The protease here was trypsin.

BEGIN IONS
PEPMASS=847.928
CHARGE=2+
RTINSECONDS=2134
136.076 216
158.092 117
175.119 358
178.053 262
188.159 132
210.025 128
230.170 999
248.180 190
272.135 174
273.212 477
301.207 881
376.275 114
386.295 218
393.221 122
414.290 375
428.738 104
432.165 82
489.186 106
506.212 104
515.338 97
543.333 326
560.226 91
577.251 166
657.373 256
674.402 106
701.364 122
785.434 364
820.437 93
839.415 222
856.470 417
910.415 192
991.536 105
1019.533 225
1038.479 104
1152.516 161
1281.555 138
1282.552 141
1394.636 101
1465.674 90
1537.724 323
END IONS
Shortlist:
#1 (+229.16)-AIENQAYVAGC(+57.02)NR (secure)
PTMs: a TMT 6/10/11-plex tag on the N-terminus and carbamidomethylation on C11 | Formula: C68[13C]4H116N21[15N]O23S | Theoretical neutral mass: 1693.8409 Da | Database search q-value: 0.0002 | Observed mass: 1693.841 Da
Annotation: 136.076 [imm(Y)] | 158.092 [y_1-17] | 175.119 [y_1] | 230.170 [cleaved tag] | 272.135 [y_2-17] | 273.212 [a_1] | 301.207 [b_1] | 386.295 [a_2] | 414.290 [b_2] | 432.165 [y_3-17] | 489.186 [y_4-17] | 506.212 [y_4] | 515.338 [a_3] | 543.333 [b_3] | 560.226 [y_5-17] | 577.251 [y_5] | 657.373 [b_4] | 785.434 [b_5] | 839.415 [prec-17^2] | 856.470 [b_6] | 910.415 [y_8] | 991.536 [a_7] | 1019.533 [b_7] | 1038.479 [y_9] | 1152.516 [y_10] | 1281.555 [y_11] | 1282.552 [y_11 isotope] | 1394.636 [y_12]